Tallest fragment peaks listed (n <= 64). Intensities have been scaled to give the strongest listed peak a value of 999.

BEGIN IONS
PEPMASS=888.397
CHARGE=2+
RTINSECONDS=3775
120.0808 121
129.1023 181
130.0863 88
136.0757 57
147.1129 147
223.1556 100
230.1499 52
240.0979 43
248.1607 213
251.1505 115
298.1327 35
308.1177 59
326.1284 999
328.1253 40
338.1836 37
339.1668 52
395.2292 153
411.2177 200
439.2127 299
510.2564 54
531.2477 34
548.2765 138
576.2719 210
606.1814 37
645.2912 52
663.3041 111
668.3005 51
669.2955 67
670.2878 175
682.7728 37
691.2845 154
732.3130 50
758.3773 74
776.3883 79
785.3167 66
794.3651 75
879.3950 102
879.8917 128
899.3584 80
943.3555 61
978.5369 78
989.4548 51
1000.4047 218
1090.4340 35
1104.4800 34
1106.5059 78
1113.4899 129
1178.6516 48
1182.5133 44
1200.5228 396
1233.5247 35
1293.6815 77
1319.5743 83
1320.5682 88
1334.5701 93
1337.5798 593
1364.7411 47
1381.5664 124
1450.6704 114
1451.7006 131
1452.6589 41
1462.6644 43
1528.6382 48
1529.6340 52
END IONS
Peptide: MGHIHSITNDC(+57.02)DFTK 0.99
Formula: C74H114N22O25S2
Monoisotopic mass: 1774.7767 Da
Bonds covered: 13 of 14
Precursor neutral mass: 1774.779 Da
Termini: one end was not made by the enzyme
Order taken from the database: M1-G2
Fragment assignments: y1 147.1129, y2 248.1607, y3 395.2292, y4 510.2564, y5 670.2878, y6 785.3167, y7 899.3584, y8 1000.4047, y9 1113.4899, y10 1200.5228, y11 1337.5798, y11^2+ 669.2955, y12 1450.6704, y13^2+ 794.3651, b3 326.1284, b4 439.2127, b5 576.2719, b6 663.3041, b7 776.3883, b10 1106.5059, b12 1381.5664, b12^2+ 691.2845, b13 1528.6382, y1-H2O 129.1023, y1-NH3 130.0863, y2-H2O 230.1499, y10-H2O 1182.5133, y11-H2O 1319.5743, b3-H2O 308.1177, b6-H2O 645.2912, b7-H2O 758.3773, b12-NH3^2+ 682.7728, a3 298.1327, a4 411.2177, a5 548.2765, precursor-H2O^2+ 879.3950, precursor-NH3^2+ 879.8917, int(HI-CO) 223.1556, int(HI) 251.1505, int(IHS) 338.1836, F immonium 120.0808, y11-H2O M+1 1320.5682, b13 M+1 1529.6340

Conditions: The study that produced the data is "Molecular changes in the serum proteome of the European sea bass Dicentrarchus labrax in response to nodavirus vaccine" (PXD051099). The sample derives from Dicentrarchus labrax. Digestion of the proteins employed trypsin. Data acquired on Orbitrap Exploris 480.